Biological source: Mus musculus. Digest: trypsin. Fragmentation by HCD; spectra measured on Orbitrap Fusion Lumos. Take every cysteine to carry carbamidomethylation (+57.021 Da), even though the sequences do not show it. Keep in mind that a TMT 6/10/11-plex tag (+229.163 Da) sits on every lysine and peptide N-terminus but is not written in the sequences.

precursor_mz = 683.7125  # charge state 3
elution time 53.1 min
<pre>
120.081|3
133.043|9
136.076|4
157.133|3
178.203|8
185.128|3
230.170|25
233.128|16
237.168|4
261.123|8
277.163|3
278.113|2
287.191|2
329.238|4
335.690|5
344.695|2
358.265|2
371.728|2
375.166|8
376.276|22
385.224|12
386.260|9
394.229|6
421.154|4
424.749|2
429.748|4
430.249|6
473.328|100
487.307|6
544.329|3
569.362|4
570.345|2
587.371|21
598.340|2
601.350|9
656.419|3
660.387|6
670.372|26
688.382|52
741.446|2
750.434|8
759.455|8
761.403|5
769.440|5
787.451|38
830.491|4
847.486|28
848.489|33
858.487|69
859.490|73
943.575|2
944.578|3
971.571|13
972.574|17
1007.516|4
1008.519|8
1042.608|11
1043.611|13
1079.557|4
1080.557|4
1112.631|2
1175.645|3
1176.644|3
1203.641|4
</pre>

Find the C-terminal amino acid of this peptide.
Lysine, K.

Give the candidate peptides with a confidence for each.
1. GVTGGSVAIACPYNPK (0.99)

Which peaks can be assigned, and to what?
imm C(cam) at 133.043 | imm Y at 136.076 | int(AI-CO) at 157.133 | int(AI) at 185.128 | cleaved tag at 230.170 | int(PY-CO) at 233.128 | y2 2+ at 237.168 | int(PY) at 261.123 | int(YN) at 278.113 | b1 at 287.191 | a2 at 358.265 | int(PYN) at 375.166 | y1 at 376.276 | b2 at 386.260 | int(CPY) at 421.154 | y2 at 473.328 | b3 at 487.307 | b4 at 544.329 | y3-H2O at 569.362 | y3-NH3 at 570.345 | y3 at 587.371 | b5 at 601.350 | a6 at 660.387 | b6-H2O at 670.372 | b6 at 688.382 | y4 at 750.434 | a7 at 759.455 | b7-H2O at 769.440 | b7 at 787.451 | a8 at 830.491 | y5 at 847.486 | b8 at 858.487 | b8 13C at 859.490 | a9 at 943.575 | b9 at 971.571 | y6 at 1007.516 | b10 at 1042.608 | b10 13C at 1043.611

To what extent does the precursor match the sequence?
Theoretical m/z = 683.7116, thus error = +1.3 ppm.